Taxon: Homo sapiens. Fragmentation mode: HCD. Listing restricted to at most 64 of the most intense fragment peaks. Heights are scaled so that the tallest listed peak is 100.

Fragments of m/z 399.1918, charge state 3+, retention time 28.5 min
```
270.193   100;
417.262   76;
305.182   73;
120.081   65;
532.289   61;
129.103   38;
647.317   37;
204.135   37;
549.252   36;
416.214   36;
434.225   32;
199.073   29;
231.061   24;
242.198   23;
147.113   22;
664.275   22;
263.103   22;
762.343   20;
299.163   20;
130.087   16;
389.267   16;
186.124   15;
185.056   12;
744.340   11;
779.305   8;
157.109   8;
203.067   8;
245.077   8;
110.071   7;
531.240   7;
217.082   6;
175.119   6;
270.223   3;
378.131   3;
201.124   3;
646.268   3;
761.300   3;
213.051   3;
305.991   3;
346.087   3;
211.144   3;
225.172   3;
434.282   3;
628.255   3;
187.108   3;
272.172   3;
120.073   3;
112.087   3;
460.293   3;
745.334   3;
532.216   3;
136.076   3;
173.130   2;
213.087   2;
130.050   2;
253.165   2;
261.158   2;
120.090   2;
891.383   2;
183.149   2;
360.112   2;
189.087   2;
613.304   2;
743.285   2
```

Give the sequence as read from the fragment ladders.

With a charge of 3+, the precursor at m/z 399.1918 amounts to 1194.554 Da as a neutral molecule.

The y series goes from the C-terminus, and its starting value is water plus a proton (19.018):
y1 147.113: +128.095 = K
y2 204.135: +57.022 = G
y3 305.182: +101.047 = T
y4 434.225: +129.043 = E
y5 549.252: +115.027 = D
y6 664.275: +115.023 = D
y7 779.305: +115.030 = D
Taking the last y ion from MH+ leaves 416.26 = a gap that this step does not resolve

The b-ion series, read from the N-terminus, with a start of 1.007 (one proton):
b2 270.193: +269.186 = possibly L/I + R (order not shown)
b3 417.262: +147.069 = F
b4 532.289: +115.027 = D
b5 647.317: +115.028 = D
b6 762.343: +115.026 = D
b7 891.383: +129.040 = E
From the last b ion up to MH+ less water: 286.17 = a gap that this step does not resolve

So far the sequence reads {269.186}FDDDETGK, with masses in place of the unread parts.

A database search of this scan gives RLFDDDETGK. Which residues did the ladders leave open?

269.186: RL, 269.185 by calculation
Calculated mass 1194.552 Da; observed 1194.554 Da.

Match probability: 99%
Peaks accounted for: 147.113 y1; 204.135 y2; 305.182 y3; 434.225 y4; 549.252 y5; 664.275 y6; 779.305 y7; 270.193 b2; 417.262 b3; 532.289 b4; 647.317 b5; 762.343 b6; 891.383 b7; 129.103 y1-H2O; 130.087 y1-NH3; 186.124 y2-H2O; 187.108 y2-NH3; 416.214 y4-H2O; 531.240 y5-H2O; 646.268 y6-H2O; 761.300 y7-H2O; 253.165 b2-NH3; 744.340 b6-H2O; 242.198 a2; 389.267 a3; 203.067 internal DD-CO; 217.082 internal DE-CO; 231.061 internal DD; 245.077 internal DE; 261.158 internal LF; 263.103 internal FD; 346.087 internal DDD; 378.131 internal FDD; 112.087 imm. R-NH3; 120.081 imm. F